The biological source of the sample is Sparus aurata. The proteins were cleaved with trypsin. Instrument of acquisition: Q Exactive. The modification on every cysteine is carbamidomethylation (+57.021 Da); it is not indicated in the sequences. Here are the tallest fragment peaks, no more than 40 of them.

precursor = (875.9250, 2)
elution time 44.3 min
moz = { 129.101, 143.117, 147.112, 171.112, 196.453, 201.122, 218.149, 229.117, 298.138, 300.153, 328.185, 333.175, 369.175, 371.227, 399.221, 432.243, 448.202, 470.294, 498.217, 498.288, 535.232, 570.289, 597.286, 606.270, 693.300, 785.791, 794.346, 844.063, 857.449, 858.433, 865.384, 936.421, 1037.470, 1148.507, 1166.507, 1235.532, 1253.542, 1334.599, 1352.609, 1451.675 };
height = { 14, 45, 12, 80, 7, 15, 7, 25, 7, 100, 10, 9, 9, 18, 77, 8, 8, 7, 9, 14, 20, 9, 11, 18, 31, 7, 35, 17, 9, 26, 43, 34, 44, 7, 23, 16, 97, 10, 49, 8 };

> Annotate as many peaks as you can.
147.112 y1, 218.149 y2, 333.175 y3, 448.202 y4, 535.232 y5, 606.270 y6, 693.300 y7, 794.346 y8, 865.384 y9, 936.421 y10, 1037.470 y11, 1166.507 y12, 1253.542 y13, 1352.609 y14, 1451.675 y15, 171.112 b2, 300.153 b3, 399.221 b4, 498.288 b5, 129.101 y1-H2O, 201.122 y2-NH3, 1148.507 y12-H2O, 1235.532 y13-H2O, 1334.599 y14-H2O, 143.117 a2, 371.227 a4, 470.294 a5, 229.117 int. VE, 328.185 int. VEV

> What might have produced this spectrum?
AVEVVSETAATSASDDAK
How sure: 99%

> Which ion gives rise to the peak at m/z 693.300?
The annotation at m/z 693.300 is y7, which stands for the last 7 residues (SASDDAK), charge 1+.

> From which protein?
Neurobeachin (LRBA, A0A671U652), residues 1095 to 1112.

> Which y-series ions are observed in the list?
y1, y2, y3, y4, y5, y6, y7, y8, y9, y10, y11, y12, y13, y14 and y15.